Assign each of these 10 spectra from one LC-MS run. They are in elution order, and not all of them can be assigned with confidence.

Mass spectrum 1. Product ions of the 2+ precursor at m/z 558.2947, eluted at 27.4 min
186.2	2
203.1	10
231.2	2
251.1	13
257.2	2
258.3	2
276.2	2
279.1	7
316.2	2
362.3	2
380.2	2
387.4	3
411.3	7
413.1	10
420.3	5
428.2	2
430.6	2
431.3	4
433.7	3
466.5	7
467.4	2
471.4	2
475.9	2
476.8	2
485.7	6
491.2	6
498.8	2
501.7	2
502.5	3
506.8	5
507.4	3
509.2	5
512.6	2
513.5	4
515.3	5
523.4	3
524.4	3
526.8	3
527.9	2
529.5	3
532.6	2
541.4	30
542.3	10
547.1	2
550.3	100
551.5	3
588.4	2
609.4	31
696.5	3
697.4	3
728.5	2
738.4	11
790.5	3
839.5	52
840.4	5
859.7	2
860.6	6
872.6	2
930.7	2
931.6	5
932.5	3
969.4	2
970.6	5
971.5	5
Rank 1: NAAYH[+57.0215]IIEK [likely, 65%]
Assigned peaks: [(276.2, "y2"), (696.5, "y5"), (186.2, "b2"), (257.2, "b3"), (420.3, "b4"), (550.3, "prec-NH3(2+)")]

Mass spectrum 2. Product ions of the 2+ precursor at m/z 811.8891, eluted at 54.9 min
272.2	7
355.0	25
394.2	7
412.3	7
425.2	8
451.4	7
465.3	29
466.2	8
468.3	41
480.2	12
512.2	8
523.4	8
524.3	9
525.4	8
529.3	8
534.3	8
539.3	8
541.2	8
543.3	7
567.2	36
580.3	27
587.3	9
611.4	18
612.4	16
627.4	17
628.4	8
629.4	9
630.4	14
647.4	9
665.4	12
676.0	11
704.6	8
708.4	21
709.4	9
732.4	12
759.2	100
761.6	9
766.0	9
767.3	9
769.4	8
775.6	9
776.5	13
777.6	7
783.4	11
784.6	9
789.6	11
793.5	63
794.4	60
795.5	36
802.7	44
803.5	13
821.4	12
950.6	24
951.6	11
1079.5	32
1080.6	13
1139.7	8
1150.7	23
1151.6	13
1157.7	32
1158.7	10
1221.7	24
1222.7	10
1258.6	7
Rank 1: TGLEAAEELKDTGC[+57.0215]K via the M+1 peak [confident, 99%]
Assigned peaks: [(465.3, "y4"), (580.3, "y5"), (708.4, "y6"), (821.4, "y7"), (950.6, "y8"), (1079.5, "y9"), (1150.7, "y10"), (1221.7, "y11"), (611.4, "y11(2+)"), (676.0, "y12(2+)"), (732.4, "y13(2+)"), (272.2, "b3"), (543.3, "b6"), (1157.7, "b11"), (1258.6, "b12"), (783.4, "b8-H2O"), (1139.7, "b11-H2O"), (802.7, "prec-H2O(2+)"), (466.2, "y4+i"), (709.4, "y6+i"), (951.6, "y8+i"), (1080.6, "y9+i"), (1151.6, "y10+i"), (1158.7, "b11+i"), (1222.7, "y11+i")]

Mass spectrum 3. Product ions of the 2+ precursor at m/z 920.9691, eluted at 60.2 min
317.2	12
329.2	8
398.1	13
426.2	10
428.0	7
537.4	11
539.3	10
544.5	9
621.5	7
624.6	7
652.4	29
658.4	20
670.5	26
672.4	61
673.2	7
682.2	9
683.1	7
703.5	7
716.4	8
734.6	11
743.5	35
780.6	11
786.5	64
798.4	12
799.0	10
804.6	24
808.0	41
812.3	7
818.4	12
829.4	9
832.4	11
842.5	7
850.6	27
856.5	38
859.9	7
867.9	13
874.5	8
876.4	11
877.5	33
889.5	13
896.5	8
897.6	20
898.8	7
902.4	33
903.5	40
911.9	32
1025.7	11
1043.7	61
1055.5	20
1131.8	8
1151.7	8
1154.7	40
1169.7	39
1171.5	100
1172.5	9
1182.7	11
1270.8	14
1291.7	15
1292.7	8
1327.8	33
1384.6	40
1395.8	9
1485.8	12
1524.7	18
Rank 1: none found

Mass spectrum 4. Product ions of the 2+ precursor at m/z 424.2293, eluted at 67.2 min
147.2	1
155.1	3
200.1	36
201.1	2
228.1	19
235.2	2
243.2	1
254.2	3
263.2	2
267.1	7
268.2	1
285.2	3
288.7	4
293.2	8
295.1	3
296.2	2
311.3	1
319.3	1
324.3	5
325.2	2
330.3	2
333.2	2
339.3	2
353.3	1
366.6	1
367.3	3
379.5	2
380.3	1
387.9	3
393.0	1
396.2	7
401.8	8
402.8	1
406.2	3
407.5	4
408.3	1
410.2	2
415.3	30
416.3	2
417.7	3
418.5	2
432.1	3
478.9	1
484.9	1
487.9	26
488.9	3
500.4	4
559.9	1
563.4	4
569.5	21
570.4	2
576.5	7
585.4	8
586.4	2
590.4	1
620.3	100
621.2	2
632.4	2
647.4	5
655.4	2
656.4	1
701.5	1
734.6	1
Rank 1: [+57.0215]-GIGMVWK [likely, 70%]
Assigned peaks: [(333.2, "y2"), (432.1, "y3"), (563.4, "y4"), (620.3, "y5"), (367.3, "y6(2+)"), (228.1, "b2"), (285.2, "b3"), (267.1, "b3-H2O"), (200.1, "a2"), (621.2, "y5+i")]

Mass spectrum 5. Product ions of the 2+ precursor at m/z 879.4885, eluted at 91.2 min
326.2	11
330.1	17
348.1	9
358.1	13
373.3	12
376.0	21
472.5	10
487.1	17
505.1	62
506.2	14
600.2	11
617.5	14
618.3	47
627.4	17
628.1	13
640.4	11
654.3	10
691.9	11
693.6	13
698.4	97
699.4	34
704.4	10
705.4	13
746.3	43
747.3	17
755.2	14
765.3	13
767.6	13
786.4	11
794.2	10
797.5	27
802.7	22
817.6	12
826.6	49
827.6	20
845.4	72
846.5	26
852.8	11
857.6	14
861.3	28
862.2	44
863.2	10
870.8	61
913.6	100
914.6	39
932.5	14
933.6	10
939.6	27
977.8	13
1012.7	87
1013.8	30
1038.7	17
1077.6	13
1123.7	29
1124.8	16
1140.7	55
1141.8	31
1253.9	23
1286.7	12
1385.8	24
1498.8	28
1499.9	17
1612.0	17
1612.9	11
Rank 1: [+26.0157]-EGYELQVSKPEVIIK [likely, 80%]
Assigned peaks: [(373.3, "y3"), (472.5, "y4"), (698.4, "y6"), (826.6, "y7"), (913.6, "y8"), (1012.7, "y9"), (1140.7, "y10"), (1253.9, "y11"), (627.4, "y11(2+)"), (691.9, "y12(2+)"), (505.1, "b4"), (618.3, "b5"), (746.3, "b6"), (845.4, "b7"), (932.5, "b8"), (1286.7, "b11"), (1385.8, "b12"), (693.6, "b12(2+)"), (1498.8, "b13"), (1612.0, "b14"), (1123.7, "y10-NH3"), (358.1, "b3-H2O"), (487.1, "b4-H2O"), (600.2, "b5-H2O"), (348.1, "a3"), (870.8, "prec-H2O(2+)"), (506.2, "b4+i"), (699.4, "y6+i"), (747.3, "b6+i"), (827.6, "y7+i"), (846.5, "b7+i"), (914.6, "y8+i"), (933.6, "b8+i"), (1013.8, "y9+i"), (1124.8, "y10-NH3+i"), (1141.8, "y10+i"), (1499.9, "b13+i"), (1612.9, "b14+i")]

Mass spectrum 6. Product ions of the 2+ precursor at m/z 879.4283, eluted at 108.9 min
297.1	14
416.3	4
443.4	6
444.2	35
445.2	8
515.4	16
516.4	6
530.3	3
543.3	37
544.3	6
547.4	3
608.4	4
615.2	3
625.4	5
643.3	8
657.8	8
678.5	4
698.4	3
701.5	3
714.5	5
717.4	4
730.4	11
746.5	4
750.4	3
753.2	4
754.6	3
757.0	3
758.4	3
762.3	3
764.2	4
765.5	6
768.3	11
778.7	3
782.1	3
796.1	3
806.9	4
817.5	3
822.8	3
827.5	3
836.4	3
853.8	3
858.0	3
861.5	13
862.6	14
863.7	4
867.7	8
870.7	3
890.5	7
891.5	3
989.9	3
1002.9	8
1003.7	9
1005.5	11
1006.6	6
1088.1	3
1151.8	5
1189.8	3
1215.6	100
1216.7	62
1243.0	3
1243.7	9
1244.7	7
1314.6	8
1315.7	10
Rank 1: [+26.0157]-AGAAFVPIDPDYPDQR [possible, 40%]
Assigned peaks: [(515.4, "y4"), (678.5, "y5"), (890.5, "y7"), (1005.5, "y8"), (1215.6, "y10"), (608.4, "y10(2+)"), (1314.6, "y11"), (297.1, "b4"), (444.2, "b5"), (543.3, "b6"), (1243.7, "b12"), (416.3, "a5"), (445.2, "b5+i"), (516.4, "y4+i"), (544.3, "b6+i"), (891.5, "y7+i"), (1006.6, "y8+i"), (1216.7, "y10+i"), (1244.7, "b12+i")]

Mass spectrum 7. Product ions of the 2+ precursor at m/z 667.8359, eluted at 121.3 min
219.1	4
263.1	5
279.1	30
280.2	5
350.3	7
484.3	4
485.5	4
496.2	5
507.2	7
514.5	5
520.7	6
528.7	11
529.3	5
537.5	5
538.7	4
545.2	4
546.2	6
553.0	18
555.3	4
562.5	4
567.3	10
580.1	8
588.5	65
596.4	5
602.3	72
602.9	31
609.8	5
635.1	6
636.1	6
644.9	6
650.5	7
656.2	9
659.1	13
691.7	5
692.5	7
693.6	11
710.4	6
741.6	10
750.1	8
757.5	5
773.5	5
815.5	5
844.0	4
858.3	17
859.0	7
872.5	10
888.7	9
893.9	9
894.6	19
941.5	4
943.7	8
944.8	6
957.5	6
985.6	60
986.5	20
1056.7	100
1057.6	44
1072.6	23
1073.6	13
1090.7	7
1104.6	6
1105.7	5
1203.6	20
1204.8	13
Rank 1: VYEDEHVLAFL [confident, 99%]
Assigned peaks: [(279.1, "y2"), (350.3, "y3"), (562.5, "y5"), (943.7, "y8"), (1072.6, "y9"), (263.1, "b2"), (507.2, "b4"), (773.5, "b6"), (872.5, "b7"), (985.6, "b8"), (1056.7, "b9"), (1203.6, "b10"), (602.3, "b10(2+)"), (957.5, "a8"), (659.1, "prec-H2O(2+)"), (944.8, "y8+i"), (986.5, "b8+i"), (1057.6, "b9+i"), (1073.6, "y9+i"), (1204.8, "b10+i")]

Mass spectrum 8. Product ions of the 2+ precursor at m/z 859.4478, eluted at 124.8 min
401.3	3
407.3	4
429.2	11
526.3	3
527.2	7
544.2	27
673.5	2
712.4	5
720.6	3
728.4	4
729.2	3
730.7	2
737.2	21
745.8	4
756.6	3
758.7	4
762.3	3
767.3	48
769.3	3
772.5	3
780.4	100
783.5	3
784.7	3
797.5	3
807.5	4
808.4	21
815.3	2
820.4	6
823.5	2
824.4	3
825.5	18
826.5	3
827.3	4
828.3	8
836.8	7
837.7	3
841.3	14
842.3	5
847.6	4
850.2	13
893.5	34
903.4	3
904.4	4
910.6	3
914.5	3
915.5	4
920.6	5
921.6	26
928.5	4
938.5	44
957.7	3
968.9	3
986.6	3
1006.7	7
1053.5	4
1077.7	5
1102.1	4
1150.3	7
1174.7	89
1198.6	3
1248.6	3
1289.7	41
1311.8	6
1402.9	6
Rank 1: [+57.0215]-SGNIDPALIPYIMEK [possible, 60%]
Assigned peaks: [(407.3, "y3"), (780.4, "y6"), (893.5, "y7"), (1006.7, "y8"), (1077.7, "y9"), (1174.7, "y10"), (1289.7, "y11"), (1402.9, "y12"), (429.2, "b4"), (544.2, "b5"), (712.4, "b7"), (825.5, "b8"), (938.5, "b9"), (1198.6, "b11"), (1311.8, "b12"), (526.3, "b5-H2O"), (527.2, "b5-NH3"), (807.5, "b8-H2O"), (808.4, "b8-NH3"), (920.6, "b9-H2O"), (921.6, "b9-NH3"), (401.3, "a4"), (797.5, "a8"), (850.2, "prec-H2O(2+)"), (826.5, "b8+i")]

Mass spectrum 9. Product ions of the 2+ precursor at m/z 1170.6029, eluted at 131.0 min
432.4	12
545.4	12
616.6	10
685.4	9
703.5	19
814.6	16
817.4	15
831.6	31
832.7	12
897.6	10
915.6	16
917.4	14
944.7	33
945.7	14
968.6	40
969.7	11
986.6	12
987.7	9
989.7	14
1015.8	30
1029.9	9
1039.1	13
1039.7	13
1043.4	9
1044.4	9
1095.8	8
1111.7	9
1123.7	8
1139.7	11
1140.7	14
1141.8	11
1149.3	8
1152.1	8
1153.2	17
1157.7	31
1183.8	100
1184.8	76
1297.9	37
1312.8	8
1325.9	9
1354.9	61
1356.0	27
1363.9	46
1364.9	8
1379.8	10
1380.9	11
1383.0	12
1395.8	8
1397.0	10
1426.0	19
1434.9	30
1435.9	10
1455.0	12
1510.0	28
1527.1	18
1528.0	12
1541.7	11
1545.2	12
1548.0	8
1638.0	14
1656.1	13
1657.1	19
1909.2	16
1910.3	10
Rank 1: [+57.0215]-GVDVAWETAGNPAALQSALASVR [possible, 60%]
Assigned peaks: [(432.4, "y4"), (545.4, "y5"), (616.6, "y6"), (703.5, "y7"), (831.6, "y8"), (944.7, "y9"), (1015.8, "y10"), (1183.8, "y12"), (1297.9, "y13"), (1354.9, "y14"), (1426.0, "y15"), (1527.1, "y16"), (1656.1, "y17"), (685.4, "b6"), (814.6, "b7"), (915.6, "b8"), (986.6, "b9"), (1157.7, "b11"), (1638.0, "b16"), (1909.2, "b19"), (897.6, "b8-H2O"), (968.6, "b9-H2O"), (1139.7, "b11-H2O"), (1140.7, "b11-NH3"), (1379.8, "b14-NH3"), (1510.0, "b15 or y16-NH3"), (832.7, "y8+i"), (945.7, "y9+i"), (969.7, "b9-H2O+i"), (987.7, "b9+i"), (1141.8, "b11-NH3+i"), (1184.8, "y12+i"), (1356.0, "y14+i"), (1380.9, "b14-NH3+i"), (1528.0, "y16+i"), (1910.3, "b19+i")]

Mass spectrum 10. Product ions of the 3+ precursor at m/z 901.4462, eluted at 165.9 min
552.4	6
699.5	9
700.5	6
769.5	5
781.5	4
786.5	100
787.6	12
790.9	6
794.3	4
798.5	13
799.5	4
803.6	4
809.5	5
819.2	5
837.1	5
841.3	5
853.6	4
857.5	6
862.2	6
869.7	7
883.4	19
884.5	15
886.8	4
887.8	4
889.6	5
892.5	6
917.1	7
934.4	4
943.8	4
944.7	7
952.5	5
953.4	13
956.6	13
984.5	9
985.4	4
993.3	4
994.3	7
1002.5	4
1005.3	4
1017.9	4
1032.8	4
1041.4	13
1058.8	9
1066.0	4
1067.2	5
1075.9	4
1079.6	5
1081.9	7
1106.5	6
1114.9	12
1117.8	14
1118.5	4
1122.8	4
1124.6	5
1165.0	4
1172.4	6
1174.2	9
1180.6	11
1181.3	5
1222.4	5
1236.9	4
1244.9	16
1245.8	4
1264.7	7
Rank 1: DNLMFGLALDEEN[+0.9840]KNQAVFTIYR [possible, 45%]; DNLMFGLALDEENKN[+0.9840]QAVFTIYR [possible, 40%]; DNLMFGLALDEENKNQ[+0.9840]AVFTIYR [unlikely, 10%]
The fragments leave the site open.
Assigned peaks for the first candidate: [(552.4, "y4"), (699.5, "y5"), (798.5, "y6"), (869.7, "y7"), (956.6, "y16(2+)"), (1041.4, "y18(2+)"), (1114.9, "y19(2+)"), (1180.6, "y20(2+)"), (953.4, "b17(2+)"), (1264.7, "b22(2+)"), (1117.8, "b20-H2O(2+)"), (1174.2, "b21-H2O(2+)"), (799.5, "y6+i")]

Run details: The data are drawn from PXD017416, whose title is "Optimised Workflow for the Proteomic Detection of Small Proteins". The sample is from Bacillus subtilis subsp. subtilis str. 168. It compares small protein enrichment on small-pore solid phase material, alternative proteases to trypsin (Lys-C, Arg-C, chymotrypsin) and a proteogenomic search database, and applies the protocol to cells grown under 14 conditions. Conditions of this sample: strain: 168 trp+; material: cells; extract: trypsin digest; method: LTQ Orbitrap Elite, CID. The peptides come from proteins digested with trypsin. Fragmentation technique: CID. MS2 resolution: low (0.5 m/z tolerance).